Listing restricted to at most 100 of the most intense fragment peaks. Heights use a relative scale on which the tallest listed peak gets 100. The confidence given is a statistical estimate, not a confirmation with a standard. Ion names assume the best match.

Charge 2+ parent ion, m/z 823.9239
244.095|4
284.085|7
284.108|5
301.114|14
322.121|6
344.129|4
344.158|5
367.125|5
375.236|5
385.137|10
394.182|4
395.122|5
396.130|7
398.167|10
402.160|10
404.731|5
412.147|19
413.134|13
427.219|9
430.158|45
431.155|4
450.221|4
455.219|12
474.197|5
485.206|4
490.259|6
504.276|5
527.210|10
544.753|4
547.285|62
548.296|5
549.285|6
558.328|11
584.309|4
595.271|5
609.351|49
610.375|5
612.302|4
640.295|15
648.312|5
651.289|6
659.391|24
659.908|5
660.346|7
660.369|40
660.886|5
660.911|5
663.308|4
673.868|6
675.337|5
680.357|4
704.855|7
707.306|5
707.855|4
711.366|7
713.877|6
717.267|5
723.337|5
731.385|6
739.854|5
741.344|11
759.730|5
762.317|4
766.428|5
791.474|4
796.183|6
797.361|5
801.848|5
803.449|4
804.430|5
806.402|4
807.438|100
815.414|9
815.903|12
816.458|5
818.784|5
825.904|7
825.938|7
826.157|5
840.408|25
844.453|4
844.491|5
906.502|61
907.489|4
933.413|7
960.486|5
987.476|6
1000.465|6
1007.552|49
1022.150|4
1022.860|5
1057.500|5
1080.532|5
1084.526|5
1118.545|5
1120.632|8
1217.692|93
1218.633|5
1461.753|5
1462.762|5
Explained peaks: y3 +LSR (375.236), y4 +D (490.259), y5 +G (547.285), y6 +L (660.369), y7 +F (807.438), y8 +V (906.502), y9 +T (1007.552), y9++ (504.276), y10 +I (1120.632), y11 +P (1217.692), y11++ (609.351), y12++ +E (673.868), y13 +D (1461.753), y13++ (731.385), b3 +GQD (301.114), b4 +E (430.158), b5 +P (527.210), b6 +I (640.295), b7 +T (741.344), b8 +V (840.408), b9 +F (987.476), b3-NH3 (284.085), b4-H2O (412.147), b4-NH3 (413.134), b7-H2O (723.337), a4 (402.160), a6 (612.302), precursor-NH3++ (815.414), QD internal (244.095), PITVF internal (558.328), y13 iso1 (1462.762)
Suggested sequence: GQDEPITVFLGDLSR
Estimated confidence: very high, 99%
Modifications: none | Precursor mass error: +1.3 ppm

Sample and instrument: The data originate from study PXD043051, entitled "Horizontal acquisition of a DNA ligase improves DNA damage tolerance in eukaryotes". The origin of the sample is Adineta vaga. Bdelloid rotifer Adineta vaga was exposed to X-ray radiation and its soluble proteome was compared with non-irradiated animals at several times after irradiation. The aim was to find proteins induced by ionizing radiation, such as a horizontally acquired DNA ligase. Sample details: material: whole animal soluble protein extract. The enzyme used for digestion was trypsin. Which instrument? timsTOF Pro.